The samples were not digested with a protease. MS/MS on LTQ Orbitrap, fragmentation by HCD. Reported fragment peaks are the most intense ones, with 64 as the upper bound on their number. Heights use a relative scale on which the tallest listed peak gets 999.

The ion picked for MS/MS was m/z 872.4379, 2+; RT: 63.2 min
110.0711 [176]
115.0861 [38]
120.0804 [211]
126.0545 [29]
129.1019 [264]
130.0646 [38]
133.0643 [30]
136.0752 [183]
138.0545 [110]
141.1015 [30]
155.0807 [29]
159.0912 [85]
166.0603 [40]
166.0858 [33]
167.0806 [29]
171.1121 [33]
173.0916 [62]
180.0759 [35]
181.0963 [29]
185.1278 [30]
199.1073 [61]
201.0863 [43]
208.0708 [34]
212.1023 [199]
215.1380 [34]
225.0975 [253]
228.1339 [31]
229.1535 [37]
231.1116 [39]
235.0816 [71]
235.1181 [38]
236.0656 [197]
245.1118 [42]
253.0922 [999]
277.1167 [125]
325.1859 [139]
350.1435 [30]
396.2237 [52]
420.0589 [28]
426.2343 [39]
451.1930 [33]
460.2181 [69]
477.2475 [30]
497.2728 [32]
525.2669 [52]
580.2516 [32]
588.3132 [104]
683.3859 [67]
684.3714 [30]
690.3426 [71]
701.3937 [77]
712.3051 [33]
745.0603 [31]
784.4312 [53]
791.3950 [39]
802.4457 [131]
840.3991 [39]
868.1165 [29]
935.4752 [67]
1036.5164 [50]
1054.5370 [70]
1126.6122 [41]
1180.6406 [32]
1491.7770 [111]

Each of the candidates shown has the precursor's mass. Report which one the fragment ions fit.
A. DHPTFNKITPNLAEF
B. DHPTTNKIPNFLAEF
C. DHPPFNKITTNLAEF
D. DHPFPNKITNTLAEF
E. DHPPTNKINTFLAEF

Final answer: A, DHPTFNKITPNLAEF.

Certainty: confident
Labelled peaks:
ion	m/z
Imm-H	110.0711
Imm-F	120.0804
y1+	166.0858
int PT-CO	171.1121
int AE-CO	173.0916
int PT-H2O	181.0963
int LA	185.1278
int PT	199.1073
int AE	201.0863
int PN	212.1023
int IT	215.1380
a2+	225.0975
int NL	228.1339
b2-H2O+	235.0816
int HP	235.1181
b2+	253.0922
y2-H2O+	277.1167
int PNL	325.1859
b3+	350.1435
int PNLA	396.2237
int ITPN	426.2343
b4+	451.1930
int PTFN	460.2181
b8++	477.2475
int PNLAE	525.2669
b5-H2O+	580.2516
int PTFNK	588.3132
y6+	690.3426
int PTFNKI	701.3937
b6+	712.3051
y7+	791.3950
b7+	840.3991
b8-H2O+	935.4752
b9-H2O+	1036.5164
b9+	1054.5370
y13+	1491.7770